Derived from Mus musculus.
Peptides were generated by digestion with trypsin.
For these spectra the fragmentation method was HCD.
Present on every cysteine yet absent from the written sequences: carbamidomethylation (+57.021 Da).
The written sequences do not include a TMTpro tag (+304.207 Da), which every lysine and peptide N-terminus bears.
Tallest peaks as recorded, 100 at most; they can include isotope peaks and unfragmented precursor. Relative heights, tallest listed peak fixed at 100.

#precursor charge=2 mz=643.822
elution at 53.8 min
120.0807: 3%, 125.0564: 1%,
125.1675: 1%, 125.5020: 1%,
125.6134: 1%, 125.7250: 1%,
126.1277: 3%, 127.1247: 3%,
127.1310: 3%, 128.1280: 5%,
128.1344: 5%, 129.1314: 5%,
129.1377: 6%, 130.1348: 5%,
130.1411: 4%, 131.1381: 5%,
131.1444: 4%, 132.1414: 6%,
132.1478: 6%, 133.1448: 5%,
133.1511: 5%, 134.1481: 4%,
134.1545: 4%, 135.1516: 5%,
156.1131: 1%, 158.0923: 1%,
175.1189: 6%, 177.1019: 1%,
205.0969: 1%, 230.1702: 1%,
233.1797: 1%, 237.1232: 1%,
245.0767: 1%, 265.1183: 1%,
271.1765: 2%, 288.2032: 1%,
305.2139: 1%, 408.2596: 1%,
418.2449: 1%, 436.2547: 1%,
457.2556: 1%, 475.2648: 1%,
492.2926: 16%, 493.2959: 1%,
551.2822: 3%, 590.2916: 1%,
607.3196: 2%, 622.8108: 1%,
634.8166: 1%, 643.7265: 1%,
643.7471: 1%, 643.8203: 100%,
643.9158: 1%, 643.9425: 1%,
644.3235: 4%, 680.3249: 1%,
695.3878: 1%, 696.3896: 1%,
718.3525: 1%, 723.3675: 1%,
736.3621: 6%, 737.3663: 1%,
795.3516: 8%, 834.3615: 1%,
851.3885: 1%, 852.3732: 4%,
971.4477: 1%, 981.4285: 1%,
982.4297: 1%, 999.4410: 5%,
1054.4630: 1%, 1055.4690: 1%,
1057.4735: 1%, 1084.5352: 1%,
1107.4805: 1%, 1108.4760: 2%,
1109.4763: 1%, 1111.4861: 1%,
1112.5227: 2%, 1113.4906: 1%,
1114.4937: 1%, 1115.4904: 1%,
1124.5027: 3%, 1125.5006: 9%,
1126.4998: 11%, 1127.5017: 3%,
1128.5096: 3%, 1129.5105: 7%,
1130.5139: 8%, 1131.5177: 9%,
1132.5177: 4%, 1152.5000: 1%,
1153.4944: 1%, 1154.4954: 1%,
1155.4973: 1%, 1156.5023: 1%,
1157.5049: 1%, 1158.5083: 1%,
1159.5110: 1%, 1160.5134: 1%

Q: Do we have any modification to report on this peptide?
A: No reportable modification.

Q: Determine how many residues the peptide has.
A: Number of residues: 8.

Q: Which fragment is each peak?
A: 175.1189: y1 +R, 288.2032: y2 +L, 492.2926: y4 +GF, 607.3196: y5 +D, 736.3621: y6 +E, 851.3885: y7 +D, 436.2547: b1 +M, 551.2822: b2 +D, 680.3249: b3 +E, 795.3516: b4 +D, 852.3732: b5 +G, 999.4410: b6 +F, 1112.5227: b7 +L, 158.0923: y1-17, 271.1765: y2-17, 418.2449: y3-17, 475.2648: y4-17, 590.2916: y5-17, 718.3525: y6-18, 834.3615: b5-18, 981.4285: b6-18, 408.2596: a1, 971.4477: a6, 1084.5352: a7, 634.8166: parent-18^2, 643.8203: parent^2, 177.1019: internal-GF-28, 205.0969: internal-GF, 245.0767: internal-DE, 120.0807: imm. F, 305.2139: intact tag, 126.1277: reporter, 127.1247: reporter, 127.1310: reporter, 128.1280: reporter, 128.1344: reporter, 129.1314: reporter, 129.1377: reporter, 130.1348: reporter, 130.1411: reporter, 131.1381: reporter, 131.1444: reporter, 132.1414: reporter, 132.1478: reporter, 133.1448: reporter, 133.1511: reporter, 134.1481: reporter, 134.1545: reporter, 135.1516: reporter, 493.2959: y4 M+1, 644.3235: parent^2 M+1, 737.3663: y6 M+1

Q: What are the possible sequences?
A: MDEDGFLR
Estimated probability: 99%
Close rivals: none found

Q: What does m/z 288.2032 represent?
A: mz=288.2032; ion=y2; description=the last 2 residues (LR), charge 1+

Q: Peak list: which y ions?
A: y1, y2, y4, y5, y6 and y7.